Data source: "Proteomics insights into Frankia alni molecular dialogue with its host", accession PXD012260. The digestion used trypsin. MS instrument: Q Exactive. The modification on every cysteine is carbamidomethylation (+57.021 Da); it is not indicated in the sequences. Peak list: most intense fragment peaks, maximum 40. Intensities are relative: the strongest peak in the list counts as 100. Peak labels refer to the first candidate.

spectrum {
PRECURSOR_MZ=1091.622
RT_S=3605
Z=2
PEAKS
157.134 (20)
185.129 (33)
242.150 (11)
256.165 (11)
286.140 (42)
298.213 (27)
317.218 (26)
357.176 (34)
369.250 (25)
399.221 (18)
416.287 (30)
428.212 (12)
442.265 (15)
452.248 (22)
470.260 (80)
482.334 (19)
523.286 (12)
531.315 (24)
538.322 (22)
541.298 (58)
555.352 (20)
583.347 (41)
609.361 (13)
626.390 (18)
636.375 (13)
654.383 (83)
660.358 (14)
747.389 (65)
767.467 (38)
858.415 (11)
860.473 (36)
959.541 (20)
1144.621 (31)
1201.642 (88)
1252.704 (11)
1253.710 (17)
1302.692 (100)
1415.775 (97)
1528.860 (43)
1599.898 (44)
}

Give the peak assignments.
317.22 = y3 +GLK, 416.29 = y4 +V, 531.32 = y5 +D, 660.36 = y6 +E, 747.39 = y7 +S, 860.47 = y8 +I, 959.54 = y9 +V, 1144.62 = y11 +GQ, 1201.64 = y12 +G, 1302.69 = y13 +T, 1415.78 = y14 +L, 1528.86 = y15 +I, 1599.90 = y16 +A, 185.13 = b2 +AI, 298.21 = b3 +L, 470.26 = b5 +GD, 583.35 = b6 +I, 654.38 = b7 +A, 767.47 = b8 +I, 452.25 = b5-H2O, 636.38 = b7-H2O, 157.13 = a2, 442.27 = a5, 555.35 = a6, 626.39 = a7, 286.14 = LGD internal, 357.18 = GDIA internal, 399.22 = ILGD internal

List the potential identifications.
AILGDIAILTGGQVISEDVGLK [99%]

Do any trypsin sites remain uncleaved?
No.